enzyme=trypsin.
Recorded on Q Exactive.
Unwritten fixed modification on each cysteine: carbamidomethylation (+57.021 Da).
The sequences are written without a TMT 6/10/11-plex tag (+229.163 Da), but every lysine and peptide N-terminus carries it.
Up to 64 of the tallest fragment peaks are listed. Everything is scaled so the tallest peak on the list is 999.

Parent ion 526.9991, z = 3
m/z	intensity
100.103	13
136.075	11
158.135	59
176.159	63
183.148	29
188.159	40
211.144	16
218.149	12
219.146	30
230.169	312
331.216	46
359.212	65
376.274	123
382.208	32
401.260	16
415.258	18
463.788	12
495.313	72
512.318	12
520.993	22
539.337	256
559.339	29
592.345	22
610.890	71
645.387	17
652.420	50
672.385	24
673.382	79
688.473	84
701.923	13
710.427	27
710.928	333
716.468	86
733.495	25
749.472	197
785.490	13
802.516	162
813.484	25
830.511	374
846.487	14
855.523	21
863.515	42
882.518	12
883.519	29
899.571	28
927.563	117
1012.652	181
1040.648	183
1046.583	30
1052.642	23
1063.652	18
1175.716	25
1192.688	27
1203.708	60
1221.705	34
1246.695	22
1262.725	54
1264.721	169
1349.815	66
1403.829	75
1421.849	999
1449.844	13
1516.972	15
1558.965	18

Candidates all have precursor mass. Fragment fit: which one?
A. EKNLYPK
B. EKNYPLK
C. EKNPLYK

EKNPLYK, candidate C.

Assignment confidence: very strong
Identified fragments: imm Y (136.08), whole tag (230.17), a1 (331.22), b1 (359.21), y1 (376.27), b5-NH3++ (512.32), prec-H2O+++ (520.99), y2 (539.34), y6++ (610.89), y3 (652.42), a2 (688.47), b2 (716.47), y4 (749.47), a3 (802.52), b3-NH3 (813.48), b3 (830.51), y5-NH3 (846.49), y5 (863.52), a4 (899.57), b4 (927.56), a5 (1012.65), b5 (1040.65), a6 (1175.72), b6 (1203.71)